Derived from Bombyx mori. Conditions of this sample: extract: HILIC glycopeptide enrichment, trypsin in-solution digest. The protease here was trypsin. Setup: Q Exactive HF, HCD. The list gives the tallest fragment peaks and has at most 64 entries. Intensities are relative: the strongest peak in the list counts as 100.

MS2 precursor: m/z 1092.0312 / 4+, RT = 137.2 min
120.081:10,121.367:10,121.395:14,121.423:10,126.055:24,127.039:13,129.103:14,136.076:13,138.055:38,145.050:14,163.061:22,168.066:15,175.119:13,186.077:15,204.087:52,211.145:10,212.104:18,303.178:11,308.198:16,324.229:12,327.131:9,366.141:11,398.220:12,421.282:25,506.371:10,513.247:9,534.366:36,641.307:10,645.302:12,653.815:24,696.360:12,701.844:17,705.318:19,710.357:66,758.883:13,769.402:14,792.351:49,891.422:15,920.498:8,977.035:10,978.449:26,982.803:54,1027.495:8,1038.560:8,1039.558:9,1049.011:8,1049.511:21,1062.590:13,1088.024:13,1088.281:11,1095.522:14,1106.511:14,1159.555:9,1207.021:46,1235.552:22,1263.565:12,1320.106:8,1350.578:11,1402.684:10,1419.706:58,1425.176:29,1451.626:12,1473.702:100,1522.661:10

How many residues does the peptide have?
38 amino acid residues.

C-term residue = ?
Residue: arginine (R).

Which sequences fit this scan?
LFHDQKPDNPNLPPLLLPEYDKEEATDEQSVSGSEEQR
Probability correct: 99%

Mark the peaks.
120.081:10 imm F,121.367:10 unassigned,121.395:14 unassigned,121.423:10 unassigned,126.055:24 unassigned,127.039:13 unassigned,129.103:14 unassigned,136.076:13 imm Y,138.055:38 unassigned,145.050:14 unassigned,163.061:22 unassigned,168.066:15 unassigned,175.119:13 y1,186.077:15 unassigned,204.087:52 unassigned,211.145:10 internal-LP,212.104:18 internal-NP,303.178:11 y2,308.198:16 internal-LPP,324.229:12 internal-PLL,327.131:9 internal-PDN,366.141:11 unassigned,398.220:12 b3,421.282:25 internal-LPPL,506.371:10 unassigned,513.247:9 b4,534.366:36 internal-PPLLL,641.307:10 b5,645.302:12 b11-NH3++,653.815:24 b11++,696.360:12 unassigned,701.844:17 b12-NH3++,705.318:19 y6,710.357:66 b12++,758.883:13 b13++,769.402:14 b6,792.351:49 y7,891.422:15 y8,920.498:8 b16++,977.035:10 b17++,978.449:26 y9,982.803:54 y26+++,1027.495:8 unassigned,1038.560:8 unassigned,1039.558:9 unassigned,1049.011:8 unassigned,1049.511:21 unassigned,1062.590:13 unassigned,1088.024:13 unassigned,1088.281:11 unassigned,1095.522:14 b9,1106.511:14 y10,1159.555:9 unassigned,1207.021:46 y21++,1235.552:22 y11,1263.565:12 y22++,1320.106:8 y23++,1350.578:11 y12,1402.684:10 b12-NH3,1419.706:58 b12,1425.176:29 y25++,1451.626:12 y13,1473.702:100 y26++,1522.661:10 y14

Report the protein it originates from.
Peptidase C1A papain C-terminal domain-containing protein (A0A8R1WHM5), residues 188 to 225; the same sequence is also encoded elsewhere (other genes: 2).